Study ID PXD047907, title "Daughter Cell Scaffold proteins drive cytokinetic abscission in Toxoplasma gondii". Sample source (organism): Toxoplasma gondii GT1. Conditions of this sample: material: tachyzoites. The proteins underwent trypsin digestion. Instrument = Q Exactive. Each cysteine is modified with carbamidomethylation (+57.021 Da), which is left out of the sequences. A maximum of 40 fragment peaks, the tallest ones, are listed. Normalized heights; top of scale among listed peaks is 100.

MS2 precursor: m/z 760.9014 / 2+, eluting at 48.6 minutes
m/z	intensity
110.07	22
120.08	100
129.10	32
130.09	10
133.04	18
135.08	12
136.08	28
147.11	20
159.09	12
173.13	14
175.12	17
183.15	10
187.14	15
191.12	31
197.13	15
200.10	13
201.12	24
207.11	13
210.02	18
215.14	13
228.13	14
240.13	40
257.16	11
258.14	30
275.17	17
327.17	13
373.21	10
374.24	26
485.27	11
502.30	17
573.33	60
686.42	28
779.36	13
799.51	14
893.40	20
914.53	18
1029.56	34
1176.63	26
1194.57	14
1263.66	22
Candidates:
* GSLSFDDLIAQVQK (0.99)
Modifications: none | Elemental formula: C67H109N17O23 | Theoretical neutral mass: 1519.7882 Da | Precursor error: +0.0 ppm | Explained intensity: 68% | Bonds covered: 11 of 13 | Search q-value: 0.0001 | From protein: KH domain protein (TGGT1_280370, S7UUK8) | Species: Toxoplasma gondii | Measured neutral mass: 1519.788 Da | Order not shown by the fragments: G1-L3
Ions assigned: y1 = 147.11, y2 = 275.17, y3 = 374.24, y4 = 502.30, y5 = 573.33, y6 = 686.42, y7 = 799.51, y8 = 914.53, y9 = 1029.56, y10 = 1176.63, y11 = 1263.66, b3 = 258.14, y1-18 = 129.10, y1-17 = 130.09, y2-18 = 257.16, y4-17 = 485.27, b3-18 = 240.13, b4-18 = 327.17, int. SL-28 = 173.13, int. AQ = 200.10, int. SL = 201.12, int. QV = 228.13, imm. F = 120.08